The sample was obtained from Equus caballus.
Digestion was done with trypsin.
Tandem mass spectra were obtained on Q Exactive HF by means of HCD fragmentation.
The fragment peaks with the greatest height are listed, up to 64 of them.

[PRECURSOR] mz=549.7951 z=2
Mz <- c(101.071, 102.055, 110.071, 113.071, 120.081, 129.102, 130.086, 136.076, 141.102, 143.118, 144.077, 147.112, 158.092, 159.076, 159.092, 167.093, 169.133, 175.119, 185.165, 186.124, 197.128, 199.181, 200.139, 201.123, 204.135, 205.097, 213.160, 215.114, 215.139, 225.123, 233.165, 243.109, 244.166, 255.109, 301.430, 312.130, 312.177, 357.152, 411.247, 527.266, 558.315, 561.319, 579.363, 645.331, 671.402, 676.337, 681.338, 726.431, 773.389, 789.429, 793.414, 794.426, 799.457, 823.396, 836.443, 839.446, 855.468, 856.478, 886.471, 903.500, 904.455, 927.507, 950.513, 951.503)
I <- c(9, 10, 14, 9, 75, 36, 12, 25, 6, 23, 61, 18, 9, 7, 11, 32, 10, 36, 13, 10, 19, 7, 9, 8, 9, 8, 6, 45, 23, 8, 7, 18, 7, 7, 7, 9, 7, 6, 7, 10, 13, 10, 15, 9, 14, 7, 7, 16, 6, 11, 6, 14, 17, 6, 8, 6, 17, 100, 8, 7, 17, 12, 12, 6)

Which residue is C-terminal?
Arginine, R.

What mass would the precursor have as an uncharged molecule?
1097.576 Da, calculated as (m/z − 1.00728) × 2.

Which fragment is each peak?
110.071 [imm(H)], 120.081 [imm(F)], 144.077 [a2], 158.092 [y1-NH3], 175.119 [y1], 215.114 [a3], 243.109 [b3], 312.177 [y2], 357.152 [b5], 411.247 [y3], 558.315 [y4], 671.402 [y5], 799.457 [y7], 839.446 [y8-NH3], 856.478 [y8], 927.507 [y9]

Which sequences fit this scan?
- NGAGGALFVHR (very high, 99%)

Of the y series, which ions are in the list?
y1, y2, y3, y4, y5, y7, y8 and y9.

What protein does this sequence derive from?
NADH dehydrogenase [ubiquinone] flavoprotein 2, mitochondrial (NDUFV2, A0A9L0RXB1), residues 47 to 57.

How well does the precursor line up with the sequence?
The mass error is +2.4 ppm, as the calculated m/z is 549.7938.